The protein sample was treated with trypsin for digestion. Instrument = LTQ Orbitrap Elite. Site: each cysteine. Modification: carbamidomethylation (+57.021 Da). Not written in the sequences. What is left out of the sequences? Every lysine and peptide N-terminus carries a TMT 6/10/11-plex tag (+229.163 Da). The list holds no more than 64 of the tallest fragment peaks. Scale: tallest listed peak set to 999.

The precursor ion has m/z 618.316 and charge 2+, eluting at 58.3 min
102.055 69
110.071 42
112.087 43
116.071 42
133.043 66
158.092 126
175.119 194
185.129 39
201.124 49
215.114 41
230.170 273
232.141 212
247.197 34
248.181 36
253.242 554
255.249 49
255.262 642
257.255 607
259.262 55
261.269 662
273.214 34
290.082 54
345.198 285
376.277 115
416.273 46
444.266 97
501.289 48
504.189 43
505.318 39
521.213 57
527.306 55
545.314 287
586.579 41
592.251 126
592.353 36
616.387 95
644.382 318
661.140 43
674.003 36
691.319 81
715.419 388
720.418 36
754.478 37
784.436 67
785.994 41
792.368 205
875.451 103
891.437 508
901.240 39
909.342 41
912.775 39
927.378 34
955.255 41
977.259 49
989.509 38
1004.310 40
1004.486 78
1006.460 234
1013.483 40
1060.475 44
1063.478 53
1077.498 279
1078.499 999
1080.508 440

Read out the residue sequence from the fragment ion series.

Precursor at m/z 618.316 and 2+, hence neutral mass 1234.617 Da.

In the y series, reading runs from the C-terminus and begins at water plus a proton (19.018):
y1 175.119: +156.101 = R
y2 232.141: +57.022 = G
y4 521.213: +289.072 = possibly C(+57.02) + E
y5 592.251: +71.038 = A
y6 691.319: +99.068 = V
y7 792.368: +101.049 = T
y8 891.437: +99.069 = V
What is left from the last y ion to MH+: 344.19 = D with the terminal +229.16

b ions, from the N-terminus, starting at a proton (1.007):
b1 345.198: +344.191 = D with the terminal +229.16
b2 444.266: +99.068 = V
b3 545.314: +101.048 = T
b4 644.382: +99.068 = V
b5 715.419: +71.037 = A
b6 875.451: +160.032 = C(+57.02)
b7 1004.486: +129.035 = E
(MH+ - H2O) less the final b ion: 213.13 = possibly G + R, or N + V

Peptide match DVTVACEGR; calc. mass 1234.618 Da.

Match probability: 99%
Ion assignments:
m/z 102.06: imm E
m/z 112.09: imm R-NH3
m/z 133.04: imm C(cam)
m/z 158.09: y(1)-NH3
m/z 175.12: y(1)
m/z 215.11: y(2)-NH3
m/z 230.17: cleaved tag
m/z 232.14: y(2)
m/z 345.20: b(1)
m/z 416.27: a(2)
m/z 444.27: b(2)
m/z 504.19: y(4)-NH3
m/z 521.21: y(4)
m/z 527.31: b(3)-H2O
m/z 545.31: b(3)
m/z 592.25: y(5)
m/z 616.39: a(4)
m/z 644.38: b(4)
m/z 691.32: y(6)
m/z 715.42: b(5)
m/z 792.37: y(7)
m/z 875.45: b(6)
m/z 891.44: y(8)
m/z 1004.49: b(7)